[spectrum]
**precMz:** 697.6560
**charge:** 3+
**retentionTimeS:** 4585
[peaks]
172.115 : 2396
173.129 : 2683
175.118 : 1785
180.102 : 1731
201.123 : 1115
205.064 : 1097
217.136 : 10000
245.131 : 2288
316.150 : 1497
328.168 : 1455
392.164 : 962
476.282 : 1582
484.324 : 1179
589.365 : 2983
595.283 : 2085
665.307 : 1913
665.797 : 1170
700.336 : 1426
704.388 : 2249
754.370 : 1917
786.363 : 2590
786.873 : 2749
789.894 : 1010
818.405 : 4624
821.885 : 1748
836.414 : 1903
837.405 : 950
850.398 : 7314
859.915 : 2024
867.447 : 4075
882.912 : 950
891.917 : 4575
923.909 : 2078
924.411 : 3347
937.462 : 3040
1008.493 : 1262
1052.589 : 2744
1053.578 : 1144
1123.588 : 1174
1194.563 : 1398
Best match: MLM[Oxidation]GAGDEM[Oxidation]AGKYDLTSLR - 99%
Formula: C86H143N23O31S3
Theoretical neutral mass: 2089.9482 Da
Error: -1.0 ppm
Matched intensity: 61%
Protein's organism: Bacillus atrophaeus
Observed mass: 2089.946 Da
Peak assignments: 175.118: y1+ | 205.064: internal M[Oxidation]G | 217.136: a2+ | 245.131: b2+ | 328.168: b3-CH4SO+ | 392.164: b3+ | 476.282: y4+ | 589.365: y5+ | 700.336: y12++ | 704.388: y6+ | 754.370: y14-CH4SO++ | 786.363: y14++ | 821.885: y15++ | 850.398: y16++ | 867.447: y7+ | 891.917: y17-CH4SO++ | 923.909: y17++ | 924.411: y17++ 13C | 1052.589: y9+ | 1123.588: y10+
Further peaks fit a co-eluting peptide: SIDAATGMATELSK (2+, m/z 697.84): 201.123: b2+ | 316.150: b3+ | 836.414: y8+ | 937.462: y9+ | 1008.493: y10+ | 1194.563: y12+

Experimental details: Source organism: Bacillus atrophaeus ATCC 9372. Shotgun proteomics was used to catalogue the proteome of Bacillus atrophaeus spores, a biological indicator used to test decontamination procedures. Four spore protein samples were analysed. The sample: strain: ATCC 9372; material: spores; extract: SDS-PAGE single band, trypsin digest. Proteolysis was carried out with trypsin. The measurements were made on Q Exactive HF.